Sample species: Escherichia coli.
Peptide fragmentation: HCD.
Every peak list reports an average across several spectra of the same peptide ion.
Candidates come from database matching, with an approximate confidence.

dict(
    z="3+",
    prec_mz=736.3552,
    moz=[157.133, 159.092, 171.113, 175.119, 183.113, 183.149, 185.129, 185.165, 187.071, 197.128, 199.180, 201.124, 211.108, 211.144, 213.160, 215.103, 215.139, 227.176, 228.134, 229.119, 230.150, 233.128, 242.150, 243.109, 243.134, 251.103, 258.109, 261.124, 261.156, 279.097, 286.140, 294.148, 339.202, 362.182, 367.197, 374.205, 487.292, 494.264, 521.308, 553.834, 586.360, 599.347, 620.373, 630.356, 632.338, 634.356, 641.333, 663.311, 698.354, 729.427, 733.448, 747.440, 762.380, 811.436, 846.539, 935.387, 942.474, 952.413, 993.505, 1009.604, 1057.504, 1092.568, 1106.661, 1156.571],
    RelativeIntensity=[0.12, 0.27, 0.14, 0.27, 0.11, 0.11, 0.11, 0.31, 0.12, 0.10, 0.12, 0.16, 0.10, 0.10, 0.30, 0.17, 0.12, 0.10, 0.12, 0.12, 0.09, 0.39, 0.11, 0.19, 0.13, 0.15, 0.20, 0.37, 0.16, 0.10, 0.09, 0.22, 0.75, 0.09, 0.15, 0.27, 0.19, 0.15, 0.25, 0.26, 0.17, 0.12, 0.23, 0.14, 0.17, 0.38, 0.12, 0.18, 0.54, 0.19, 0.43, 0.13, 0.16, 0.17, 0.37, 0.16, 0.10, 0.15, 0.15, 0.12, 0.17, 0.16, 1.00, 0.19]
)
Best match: GANFGYDNLVVDMLGFSIM(ox)K
Est. probability: 0.99
Runners-up: none close
Modified residues: oxidation on M19; Formula: C99H151N23O30S2; Share of listed intensity explained: 23%; Protein match: 2-dehydro-3-deoxyphosphooctonate aldolase (kdsA, P0A715); Taxon: Escherichia coli; Residues whose order the peaks leave open: G1-N3, F4-L9, S17-I18, M19-K20
Fragment assignments:
230.150 → y2-CH4SO
243.109 → b3
294.148 → y2
494.264 → y4
634.356 → y6-CH4SO
641.333 → y5
698.354 → y6
747.440 → y7-CH4SO
811.436 → y7
935.387 → b9-NH3
942.474 → y8
952.413 → b9
993.505 → y9-CH4SO
1057.504 → y9
1092.568 → y10-CH4SO
1156.571 → y10